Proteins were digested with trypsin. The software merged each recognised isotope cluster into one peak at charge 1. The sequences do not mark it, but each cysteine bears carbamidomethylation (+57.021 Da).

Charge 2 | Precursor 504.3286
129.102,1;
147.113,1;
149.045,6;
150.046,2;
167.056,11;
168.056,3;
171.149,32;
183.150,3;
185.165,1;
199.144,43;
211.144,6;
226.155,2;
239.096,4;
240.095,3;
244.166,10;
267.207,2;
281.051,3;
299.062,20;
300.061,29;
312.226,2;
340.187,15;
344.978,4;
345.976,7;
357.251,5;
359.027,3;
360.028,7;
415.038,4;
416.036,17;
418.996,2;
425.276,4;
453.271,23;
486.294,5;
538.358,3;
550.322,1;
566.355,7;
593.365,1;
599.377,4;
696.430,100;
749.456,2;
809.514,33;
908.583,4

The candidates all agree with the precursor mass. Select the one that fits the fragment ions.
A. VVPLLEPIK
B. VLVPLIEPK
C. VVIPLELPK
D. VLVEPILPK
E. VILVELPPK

The answer is VVIPLELPK, option C.

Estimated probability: 99%
Marked peaks:
696.43 y6
199.14 b2
809.51 y7
171.15 a2
453.27 int. IPLE
340.19 int. PLE
244.17 y2
211.14 int. IP
357.25 y3
486.29 y4
908.58 y8
599.38 y5
183.15 int. IP-CO
312.23 b3
226.16 y2-H2O
147.11 y1
129.10 y1-H2O
550.32 int. PLELP